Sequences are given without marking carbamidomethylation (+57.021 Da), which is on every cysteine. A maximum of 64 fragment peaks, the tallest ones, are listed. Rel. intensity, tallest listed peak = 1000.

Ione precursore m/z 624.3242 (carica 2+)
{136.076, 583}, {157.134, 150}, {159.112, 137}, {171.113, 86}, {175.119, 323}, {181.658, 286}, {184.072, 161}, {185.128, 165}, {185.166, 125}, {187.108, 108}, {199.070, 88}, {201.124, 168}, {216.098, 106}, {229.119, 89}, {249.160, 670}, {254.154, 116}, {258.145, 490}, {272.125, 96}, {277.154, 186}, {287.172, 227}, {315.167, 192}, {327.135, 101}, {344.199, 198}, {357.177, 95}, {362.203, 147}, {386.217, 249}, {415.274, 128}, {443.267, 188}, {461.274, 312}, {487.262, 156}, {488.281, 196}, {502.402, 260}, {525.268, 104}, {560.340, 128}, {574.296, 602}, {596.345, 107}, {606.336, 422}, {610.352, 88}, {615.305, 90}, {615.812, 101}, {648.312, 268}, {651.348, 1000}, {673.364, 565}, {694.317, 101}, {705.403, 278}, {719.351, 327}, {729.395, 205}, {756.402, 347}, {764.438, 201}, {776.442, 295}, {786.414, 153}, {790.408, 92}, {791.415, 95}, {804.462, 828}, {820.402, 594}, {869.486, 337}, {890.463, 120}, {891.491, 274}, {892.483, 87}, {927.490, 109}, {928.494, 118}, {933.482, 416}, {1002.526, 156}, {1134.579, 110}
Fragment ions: y1 = 175.119 | y3 = 386.217 | y4 = 487.262 | y5 = 574.296 | y6 = 673.364 | y7 = 820.402 | y8 = 933.482 | b4 = 315.167 | y7-64 = 756.402 | y8-64 = 869.486 | b3-18 = 184.072 | a4 = 287.172 | precursor-17^2+ = 615.812 | int. SGL = 258.145
Candidates:
1. GSGLLM[Oxidation]VSTPNR [99%]
Molecular formula: C51H90N16O18S
Monoisotopic mass: 1246.6340 Da
Mass error: -0.1 ppm
Protein: Probable S-adenosylmethionine-dependent methyltransferase Rv3030 (Rv3030, P9WJZ1)
Location: 151-162
Protein's organism: Mycobacterium tuberculosis

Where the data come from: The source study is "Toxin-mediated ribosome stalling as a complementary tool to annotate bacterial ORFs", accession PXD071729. This sample is of Mycobacterium tuberculosis H37Rv origin. The protein sample was treated with trypsin for digestion. Recorded on Orbitrap Eclipse.